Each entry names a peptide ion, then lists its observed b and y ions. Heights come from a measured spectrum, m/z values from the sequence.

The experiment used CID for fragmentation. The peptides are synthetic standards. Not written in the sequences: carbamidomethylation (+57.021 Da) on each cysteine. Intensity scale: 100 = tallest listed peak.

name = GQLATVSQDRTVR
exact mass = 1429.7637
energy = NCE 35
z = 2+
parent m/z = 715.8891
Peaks
531.289 | 100 (y(9)++)
531.336 | 100 (y(4))
1256.659 | 36 (b(12))
900.442 | 24 (b(9))
375.235 | 24 (y(3))
623.349 | 16 (y(11)++)
570.325 | 13 (b(6))
471.256 | 12 (b(5))
1056.543 | 9 (b(10))
299.171 | 8 (b(3))
566.807 | 8 (y(10)++)
687.378 | 8 (y(12)++)
1157.591 | 6 (b(11))
861.454 | 6 (y(7))
370.208 | 4 (b(4))
646.363 | 4 (y(5))
431.230 | 4 (y(7)++)
480.765 | 3 (y(8)++)
274.187 | 3 (y(2))
657.357 | 3 (b(7))
960.522 | 3 (y(8))
785.415 | 2 (b(8))
1061.570 | 2 (y(9))
1132.607 | 2 (y(10))
774.422 | 1 (y(6))
387.714 | 1 (y(6)++)
1245.691 | 1 (y(11))
579.299 | 1 (b(11)++)
1373.750 | 1 (y(12))
//

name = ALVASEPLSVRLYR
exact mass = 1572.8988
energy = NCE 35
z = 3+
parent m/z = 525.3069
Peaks
645.862 | 100 (y(11)++)
610.343 | 63 (y(10)++)
502.306 | 26 (y(8)++)
185.128 | 24 (b(2))
284.197 | 24 (b(3))
566.827 | 14 (y(9)++)
355.234 | 13 (b(4))
442.266 | 4 (b(5))
571.309 | 4 (b(6))
397.238 | 1 (y(6)++)
353.722 | 1 (y(5)++)
751.938 | 1 (y(13)++)
453.780 | 1 (y(7)++)
304.187 | 1 (y(4)++)
781.445 | 1 (b(8))
338.182 | 1 (y(2))
607.367 | 1 (y(4))
868.477 | 1 (b(9))
668.361 | 1 (b(7))
906.552 | 1 (y(7))
706.436 | 1 (y(5))
793.468 | 1 (y(6))
967.546 | 1 (b(10))
169.595 | 1 (y(2)++)
175.119 | 1 (y(1))
//

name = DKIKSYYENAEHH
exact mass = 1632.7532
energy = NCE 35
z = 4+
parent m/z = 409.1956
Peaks
156.077 | 100 (y(1))
571.280 | 89 (b(9)++)
464.218 | 76 (y(11)+++)
493.215 | 68 (y(4))
493.569 | 68 (b(12)+++)
381.189 | 60 (b(9)+++)
449.737 | 50 (b(7)++)
450.186 | 50 (y(7)++)
422.178 | 49 (y(3))
514.258 | 49 (b(8)++)
383.825 | 47 (y(9)+++)
485.308 | 44 (b(4))
357.213 | 38 (b(3))
247.111 | 32 (y(4)++)
368.205 | 31 (b(6)++)
572.340 | 27 (b(5))
506.916 | 26 (y(12)+++)
293.136 | 24 (y(2))
607.258 | 22 (y(5))
575.233 | 20 (y(9)++)
531.717 | 18 (y(8)++)
304.133 | 17 (y(5)++)
244.129 | 16 (b(2))
354.814 | 15 (y(8)+++)
343.175 | 14 (b(8)+++)
606.798 | 12 (b(10)++)
243.158 | 12 (b(4)++)
300.160 | 9 (b(7)+++)
300.460 | 9 (y(7)+++)
671.320 | 9 (b(11)++)
147.071 | 7 (y(2)++)
426.523 | 6 (y(10)+++)
639.281 | 6 (y(10)++)
203.091 | 5 (y(5)+++)
246.105 | 4 (y(6)+++)
191.452 | 3 (b(5)+++)
899.364 | 3 (y(7))
736.301 | 2 (y(6))
141.398 | 2 (y(3)+++)
898.467 | 2 (b(7))
735.404 | 2 (b(6))
165.077 | 1 (y(4)+++)
179.110 | 1 (b(3)++)
1027.510 | 1 (b(8))
162.441 | 1 (b(4)+++)
//

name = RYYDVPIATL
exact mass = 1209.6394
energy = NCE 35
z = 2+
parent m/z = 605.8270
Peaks
540.280 | 100 (b(9)++)
697.330 | 57 (b(5))
514.324 | 51 (y(5))
978.504 | 25 (b(8))
907.467 | 19 (b(7))
489.756 | 16 (b(8)++)
233.150 | 10 (y(2))
304.187 | 5 (y(3))
598.262 | 4 (b(4))
1079.552 | 3 (b(9))
454.237 | 2 (b(7)++)
397.695 | 2 (b(6)++)
483.235 | 1 (b(3))
613.392 | 1 (y(6))
794.383 | 1 (b(6))
728.419 | 1 (y(7))
320.172 | 1 (b(2))
417.271 | 1 (y(4))
891.482 | 1 (y(8))
349.169 | 1 (b(5)++)
1054.546 | 1 (y(9))
//

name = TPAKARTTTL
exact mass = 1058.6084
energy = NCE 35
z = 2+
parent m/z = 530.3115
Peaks
431.261 | 100 (y(8)++)
479.788 | 100 (y(9)++)
662.383 | 82 (y(6))
464.764 | 54 (b(9)++)
790.478 | 47 (y(7))
414.240 | 24 (b(8)++)
861.515 | 19 (y(8))
270.145 | 18 (b(3))
199.108 | 17 (b(2))
395.743 | 16 (y(7)++)
398.240 | 13 (b(4))
591.346 | 11 (y(5))
827.473 | 10 (b(8))
233.150 | 7 (y(2))
469.277 | 7 (b(5))
435.245 | 7 (y(4))
928.521 | 5 (b(9))
313.193 | 4 (b(6)++)
726.426 | 3 (b(7))
625.378 | 3 (b(6))
296.177 | 3 (y(5)++)
//

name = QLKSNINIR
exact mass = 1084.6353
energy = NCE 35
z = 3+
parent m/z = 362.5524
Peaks
402.246 | 100 (y(3))
288.203 | 21 (y(2))
422.754 | 18 (y(7)++)
258.169 | 10 (y(4)++)
479.296 | 10 (y(8)++)
201.627 | 8 (y(3)++)
175.119 | 7 (y(1))
515.330 | 6 (y(4))
571.320 | 3 (b(5))
457.277 | 3 (b(4))
456.269 | 3 (b(8)++)
185.626 | 2 (b(3)++)
242.150 | 2 (b(2))
315.190 | 1 (y(5)++)
399.727 | 1 (b(7)++)
286.164 | 1 (b(5)++)
684.404 | 1 (b(6))
716.405 | 1 (y(6))
229.142 | 1 (b(4)++)
629.373 | 1 (y(5))
370.245 | 1 (b(3))
798.447 | 1 (b(7))
358.706 | 1 (y(6)++)
//